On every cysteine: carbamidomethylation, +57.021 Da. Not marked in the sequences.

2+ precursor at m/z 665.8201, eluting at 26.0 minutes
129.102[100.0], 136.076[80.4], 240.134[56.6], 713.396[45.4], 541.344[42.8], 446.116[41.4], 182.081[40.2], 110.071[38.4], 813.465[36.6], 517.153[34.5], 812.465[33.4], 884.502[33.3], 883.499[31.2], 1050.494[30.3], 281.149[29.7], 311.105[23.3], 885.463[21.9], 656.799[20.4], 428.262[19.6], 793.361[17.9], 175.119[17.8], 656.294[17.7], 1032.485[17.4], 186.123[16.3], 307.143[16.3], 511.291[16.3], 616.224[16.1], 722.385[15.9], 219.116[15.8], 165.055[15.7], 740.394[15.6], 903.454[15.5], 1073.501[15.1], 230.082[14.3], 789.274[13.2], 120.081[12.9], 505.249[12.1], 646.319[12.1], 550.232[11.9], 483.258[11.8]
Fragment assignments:
182.08	y1
281.15	y2
1073.50	y9
740.39	b7
903.45	b8
1050.49	b9
240.13	b2-H2O
722.39	b7-H2O
1032.49	b9-H2O
483.26	PSQGI internal
646.32	PSQGIY internal
136.08	imm. Y
Proposed peptide: EKPSQGIYM[Oxidation]VY, very high, 98%
Modified residues: oxidation on M9
Molecular formula: C60H91N13O19S
Bond coverage: 5 of 10
From protein: PHD finger protein 6 (PHF6, Q8IWS0)
Position in protein: 117-127
Protein's organism: Homo sapiens
Measured neutral mass: 1329.626 Da
Residues the ladder does not order: E1-K2, P3-I7

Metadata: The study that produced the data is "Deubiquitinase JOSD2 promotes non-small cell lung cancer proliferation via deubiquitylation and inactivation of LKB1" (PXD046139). The material is from Homo sapiens. Proteolytic enzyme: trypsin. Spectra were recorded on Q Exactive Plus using HCD fragmentation.